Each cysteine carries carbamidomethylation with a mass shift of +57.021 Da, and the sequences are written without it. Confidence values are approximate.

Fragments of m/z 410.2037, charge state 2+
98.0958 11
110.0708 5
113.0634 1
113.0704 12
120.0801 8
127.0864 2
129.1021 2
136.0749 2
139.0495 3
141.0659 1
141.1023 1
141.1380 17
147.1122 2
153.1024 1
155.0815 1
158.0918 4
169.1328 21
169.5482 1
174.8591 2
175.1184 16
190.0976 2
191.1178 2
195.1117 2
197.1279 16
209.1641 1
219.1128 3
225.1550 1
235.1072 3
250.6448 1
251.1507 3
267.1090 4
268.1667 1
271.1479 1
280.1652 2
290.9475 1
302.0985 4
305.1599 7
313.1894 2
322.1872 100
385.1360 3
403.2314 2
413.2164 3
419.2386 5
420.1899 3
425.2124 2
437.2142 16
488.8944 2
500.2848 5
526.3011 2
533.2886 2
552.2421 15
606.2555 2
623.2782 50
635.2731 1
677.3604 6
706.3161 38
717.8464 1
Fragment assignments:
120.0801 → Imm-F
127.0864 → int(T[Dehydrated]A-28)
155.0815 → int(T[Dehydrated]A)
158.0918 → y1-17
169.1328 → a2
175.1184 → y1
197.1279 → b2
268.1667 → b3
302.0985 → int(ADD)
305.1599 → y2-17
322.1872 → y2
385.1360 → int(T[Dehydrated]ADD)
420.1899 → y3-17
437.2142 → y3
552.2421 → y4
606.2555 → y5-17
623.2782 → y5
706.3161 → y6
Proposed sequence: LT[Dehydrated]ADDFR
Est. probability: 0.90
Modified residues: dehydration on T2; Explained intensity: 72%; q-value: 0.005; Measured neutral mass: 818.393 Da

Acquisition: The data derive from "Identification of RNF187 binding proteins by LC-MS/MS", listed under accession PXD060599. Origin (species): Homo sapiens. Anti-Flag immunoprecipitation from transfected SSC lysates; SDS-PAGE, in-gel DTT/IAA reduction-alkylation, trypsin digestion, StageTip desalting; nano-LC (Easy-nLC 1200, C18 75 µm x 160 mm) on Orbitrap Fusion Lumos, DDA, HCD, label-free. Sample conditions: strain: human spermatogonial stem cell line; material: cell lysate immunoprecipitate; treatment: Flag-RNF187 bait (anti-Flag IP); genotype: overexpression of Flag-RNF187; medium: DMEM/F-12 with 10% FBS; extract: anti-Flag immunoprecipitation, in-gel tryptic digest. Digestion was done with trypsin. Instrument for these spectra: Orbitrap Fusion Lumos. Processing: isotope clusters collapsed and converted to charge 1; other peaks left as measured.